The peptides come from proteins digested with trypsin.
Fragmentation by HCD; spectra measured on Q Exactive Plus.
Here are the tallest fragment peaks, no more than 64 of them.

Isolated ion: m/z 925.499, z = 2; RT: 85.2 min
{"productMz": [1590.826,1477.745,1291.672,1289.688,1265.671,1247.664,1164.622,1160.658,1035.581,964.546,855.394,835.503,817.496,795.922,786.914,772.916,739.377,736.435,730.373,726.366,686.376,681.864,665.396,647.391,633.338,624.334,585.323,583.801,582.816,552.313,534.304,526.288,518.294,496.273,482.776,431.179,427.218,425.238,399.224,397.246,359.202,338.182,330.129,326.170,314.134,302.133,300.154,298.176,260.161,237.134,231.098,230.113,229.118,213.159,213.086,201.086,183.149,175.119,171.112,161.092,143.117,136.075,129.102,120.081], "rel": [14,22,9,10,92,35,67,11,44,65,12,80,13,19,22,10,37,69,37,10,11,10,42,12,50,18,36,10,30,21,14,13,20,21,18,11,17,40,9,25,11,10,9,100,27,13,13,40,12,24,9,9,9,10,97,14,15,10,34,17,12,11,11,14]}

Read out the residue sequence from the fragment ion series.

The neutral mass of the precursor (m/z 925.499, 2+) is 1848.983 Da.

Starting from water plus a proton (19.018), the y series reads from the C-terminus:
y2 161.092: +142.074 = tentatively A + A
y3 260.161: +99.069 = V
y(n) 585.323: +325.162 = a gap (residues unknown)
y(n) 686.376: +101.053 = T
The gap from the last y ion to the whole peptide (MH+) is 1163.61, which corresponds to a gap (residues unknown)

b ions in order from the N-terminus, measured from a proton (1.007):
b2 237.134: +236.127 = a gap (could be H + V, in either order)
b3 338.182: +101.048 = T
b5 552.313: +214.131 = a gap (could be L/I + T, in either order)
b6 665.396: +113.083 = L/I
b7 736.435: +71.039 = A
b8 835.503: +99.068 = V
b9 964.546: +129.043 = E
b10 1035.581: +71.035 = A
b11 1164.622: +129.041 = E
b12 1265.671: +101.049 = T
b14 1477.745: +212.074 = a gap (could be D + P, in either order)
b15 1590.826: +113.081 = L/I
From the last b ion to the whole peptide (MH+, less water): 241.15 = a gap (could be L/I + Q, in either order)

What the steps support is <gap 236.127>T<gap 214.131>LAVEAET<gap 212.074>LV<gap 142.074>; they leave the rest open. L = Leu or Ile.

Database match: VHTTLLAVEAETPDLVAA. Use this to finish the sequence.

- VH: calculated 236.127, observed 236.127
- TL: calculated 214.132, observed 214.131
- PD: calculated 212.080, observed 212.074
- AA: calculated 142.074, observed 142.074
The peptide's calculated mass is 1848.983 Da.

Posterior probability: 0.99
Ions assigned:
- y2 +AA, 161.092
- y3 +V, 260.161
- y6 +PDL, 585.323
- y7 +T, 686.376
- b2 +VH, 237.134
- b3 +T, 338.182
- b5 +TL, 552.313
- b6 +L, 665.396
- b7 +A, 736.435
- b8 +V, 835.503
- b9 +E, 964.546
- b9^2, 482.776
- b10 +A, 1035.581
- b10^2, 518.294
- b11 +E, 1164.622
- b11^2, 582.816
- b12 +T, 1265.671
- b12^2, 633.338
- b13^2 +P, 681.864
- b14 +D, 1477.745
- b14^2, 739.377
- b15 +L, 1590.826
- b15^2, 795.922
- b5-H2O, 534.304
- b6-H2O, 647.391
- b8-H2O, 817.496
- b12-H2O, 1247.664
- b12-H2O^2, 624.334
- b14-H2O^2, 730.373
- b15-H2O^2, 786.914
- int AV-CO, 143.117
- int AV, 171.112
- int EA, 201.086
- int PD, 213.086
- int LV, 213.159
- int VE, 229.118
- int ET, 231.098
- int AVE, 300.154
- int AET, 302.133
- int TPD, 314.134
- int PDL, 326.170
- int EAE, 330.129
- int DLVA, 399.224
- int PDLV, 425.238
- int TPDL, 427.218
- int EAET, 431.179
- int PDLVA, 496.273